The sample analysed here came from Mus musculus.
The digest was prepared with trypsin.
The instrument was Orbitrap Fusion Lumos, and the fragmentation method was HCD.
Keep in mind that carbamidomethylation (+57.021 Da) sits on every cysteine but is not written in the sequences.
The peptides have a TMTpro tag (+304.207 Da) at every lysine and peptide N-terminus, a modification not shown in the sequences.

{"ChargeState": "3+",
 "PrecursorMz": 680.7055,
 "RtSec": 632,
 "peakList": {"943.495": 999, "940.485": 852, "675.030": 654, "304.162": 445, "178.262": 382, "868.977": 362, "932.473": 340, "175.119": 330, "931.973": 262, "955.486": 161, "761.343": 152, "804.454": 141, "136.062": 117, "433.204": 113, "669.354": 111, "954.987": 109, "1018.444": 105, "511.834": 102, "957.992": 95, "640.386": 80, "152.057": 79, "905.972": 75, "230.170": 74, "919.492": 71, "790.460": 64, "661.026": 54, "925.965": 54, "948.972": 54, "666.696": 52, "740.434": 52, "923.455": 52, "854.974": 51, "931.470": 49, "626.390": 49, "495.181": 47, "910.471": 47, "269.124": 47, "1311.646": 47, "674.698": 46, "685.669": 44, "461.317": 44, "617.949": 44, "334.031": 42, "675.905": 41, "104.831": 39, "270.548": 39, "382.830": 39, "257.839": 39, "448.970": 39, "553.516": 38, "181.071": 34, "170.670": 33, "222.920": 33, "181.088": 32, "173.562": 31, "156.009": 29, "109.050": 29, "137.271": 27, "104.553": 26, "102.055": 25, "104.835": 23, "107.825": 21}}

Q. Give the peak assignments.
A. 175.12 y(1) +R, 304.16 y(2) +E, 433.20 y(3) +E, 761.34 y(6) +AQE, 1018.44 y(8) +QE, 461.32 b(1) +R, 511.83 b(3)++ +KE, 640.39 b(5)++ +QE, 675.91 b(6)++ +A, 804.45 b(8)++ +QE, 868.98 b(9)++ +E, 674.70 p-H2O+++, 675.03 p-NH3+++, 102.06 imm E

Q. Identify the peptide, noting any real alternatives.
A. {"RKEQEAQEEER": "secure, 99%"}

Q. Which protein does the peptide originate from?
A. LIM domain only 7 (Lmo7, A0AAQ4VMW3), residues 1355 to 1365.

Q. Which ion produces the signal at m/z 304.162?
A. mz=304.162; ion=y(2); description=the last 2 residues (ER), charge 1+